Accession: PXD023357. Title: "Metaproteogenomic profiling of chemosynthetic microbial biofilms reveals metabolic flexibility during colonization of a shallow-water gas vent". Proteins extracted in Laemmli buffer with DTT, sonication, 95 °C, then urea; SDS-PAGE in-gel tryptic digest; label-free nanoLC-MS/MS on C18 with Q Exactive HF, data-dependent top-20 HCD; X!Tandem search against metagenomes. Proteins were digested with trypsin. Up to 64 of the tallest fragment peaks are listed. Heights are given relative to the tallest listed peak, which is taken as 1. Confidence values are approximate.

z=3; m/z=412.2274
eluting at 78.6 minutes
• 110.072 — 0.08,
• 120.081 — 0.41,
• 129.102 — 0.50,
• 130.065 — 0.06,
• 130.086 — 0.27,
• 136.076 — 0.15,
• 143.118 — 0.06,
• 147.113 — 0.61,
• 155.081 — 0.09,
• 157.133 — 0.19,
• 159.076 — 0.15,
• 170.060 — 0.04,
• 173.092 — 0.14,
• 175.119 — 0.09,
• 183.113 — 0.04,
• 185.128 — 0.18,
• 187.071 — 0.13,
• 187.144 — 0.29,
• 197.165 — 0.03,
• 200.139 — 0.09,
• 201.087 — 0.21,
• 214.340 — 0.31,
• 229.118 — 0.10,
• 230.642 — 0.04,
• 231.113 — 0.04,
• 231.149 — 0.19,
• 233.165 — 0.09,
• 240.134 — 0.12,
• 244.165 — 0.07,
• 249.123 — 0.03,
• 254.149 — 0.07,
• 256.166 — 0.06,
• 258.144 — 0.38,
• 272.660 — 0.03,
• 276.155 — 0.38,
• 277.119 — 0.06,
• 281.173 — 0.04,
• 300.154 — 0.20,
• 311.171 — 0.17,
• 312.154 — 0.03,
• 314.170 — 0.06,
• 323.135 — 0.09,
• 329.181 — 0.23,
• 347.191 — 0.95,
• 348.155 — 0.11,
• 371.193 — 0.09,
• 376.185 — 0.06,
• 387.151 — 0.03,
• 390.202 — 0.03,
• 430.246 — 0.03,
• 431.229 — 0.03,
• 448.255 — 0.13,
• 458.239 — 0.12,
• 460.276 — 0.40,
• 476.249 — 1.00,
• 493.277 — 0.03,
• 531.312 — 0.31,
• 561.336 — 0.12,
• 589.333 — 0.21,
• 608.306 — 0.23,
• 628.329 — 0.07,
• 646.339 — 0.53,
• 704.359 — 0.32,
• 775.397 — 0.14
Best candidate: not identified
Neutral mass: 1233.660 Da